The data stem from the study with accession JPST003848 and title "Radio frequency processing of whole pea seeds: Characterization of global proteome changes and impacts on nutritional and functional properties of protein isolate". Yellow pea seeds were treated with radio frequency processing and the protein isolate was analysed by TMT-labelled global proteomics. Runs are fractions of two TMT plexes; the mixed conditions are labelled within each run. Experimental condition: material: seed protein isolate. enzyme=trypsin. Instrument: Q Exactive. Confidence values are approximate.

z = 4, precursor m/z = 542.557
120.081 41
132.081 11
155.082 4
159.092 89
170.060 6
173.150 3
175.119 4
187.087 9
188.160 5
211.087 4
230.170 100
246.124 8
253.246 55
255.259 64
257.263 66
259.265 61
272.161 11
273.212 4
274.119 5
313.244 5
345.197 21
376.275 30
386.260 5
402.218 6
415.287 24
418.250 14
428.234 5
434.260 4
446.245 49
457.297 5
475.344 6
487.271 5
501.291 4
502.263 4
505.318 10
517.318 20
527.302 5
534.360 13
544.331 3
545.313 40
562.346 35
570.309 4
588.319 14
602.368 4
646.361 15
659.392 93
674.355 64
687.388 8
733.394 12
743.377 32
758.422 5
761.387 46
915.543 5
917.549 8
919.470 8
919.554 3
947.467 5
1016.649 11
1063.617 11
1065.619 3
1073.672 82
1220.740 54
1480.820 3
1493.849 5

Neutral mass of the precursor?
2166.199 Da, the result of (m/z minus 1.00728) times 4.

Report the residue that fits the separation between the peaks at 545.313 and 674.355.
The step is 129.042; glutamate (E) has residue mass 129.043 and matches it.

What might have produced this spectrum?
1. (tmt)-DTVESWFGK(tmt)PGEK(tmt) - confident, 99%

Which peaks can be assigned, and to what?
tag ion (230.170), y4 (659.392), immonium W (159.092), y6 (1073.672), b4 (674.355), y7 (1220.740), b2 (446.245), b5 (761.387), immonium F (120.081), b3 (545.313), b5-H2O (743.377), y1 (376.275), GK(tmt) internal (415.287), b1 (345.197), a3 (517.318), a4 (646.361), a2 (418.250), a5 (733.394), y5 (1016.649), y2 (505.318), a6 (919.470), SW-CO internal (246.124), b6 (947.467), SW internal (274.119), b3-H2O (527.302), b2-H2O (428.234), y9 (1493.849), PG internal (155.082), y3-H2O (544.331)

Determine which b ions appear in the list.
b1, b2, b3, b4, b5 and b6.

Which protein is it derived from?
Low-temperature-induced 65 kDa protein (KIW84_012911, A0A9D5BIT4, Pisum sativum), residues 1008 to 1020.

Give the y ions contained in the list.
y1, y2, y4, y5, y6, y7 and y9.

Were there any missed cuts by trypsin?
There are none.